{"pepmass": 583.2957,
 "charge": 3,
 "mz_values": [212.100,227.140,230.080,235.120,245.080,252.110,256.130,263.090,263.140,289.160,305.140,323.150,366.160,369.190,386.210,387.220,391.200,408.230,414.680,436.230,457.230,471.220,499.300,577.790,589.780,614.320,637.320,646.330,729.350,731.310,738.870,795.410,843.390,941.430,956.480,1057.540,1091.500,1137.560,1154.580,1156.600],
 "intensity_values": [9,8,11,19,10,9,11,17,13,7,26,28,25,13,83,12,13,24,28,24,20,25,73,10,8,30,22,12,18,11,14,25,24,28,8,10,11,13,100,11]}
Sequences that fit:
* SALGQHPTINDDLPNR, high
PTMs: none | Elemental formula: C73H118N24O26 | Calculated monoisotopic mass: 1746.8649 Da | Precursor mass error: +0.2 ppm | Protein: Flavin-containing monooxygenase 5 (Fmo5, Q8K4C0) | Residues: 277-292 | Specificity: one end was not made by the enzyme
Fragment annotation: 1154.58 y10; 386.21 y3; 499.30 y4; 614.32 y5; 795.41 y14^2; 436.23 int. LGQH; 843.39 y7; 637.32 y11-H2O^2; 235.12 int. HP; 729.35 y6; 738.87 y13^2; 369.19 y3-NH3; 1137.56 y10-NH3; 646.33 y11^2; 577.79 y10^2; 1057.54 y9; 956.48 y8; 289.16 y2

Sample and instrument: Sample organism: Rattus norvegicus. The proteins underwent trypsin digestion. Instrument: Q Exactive HF-X.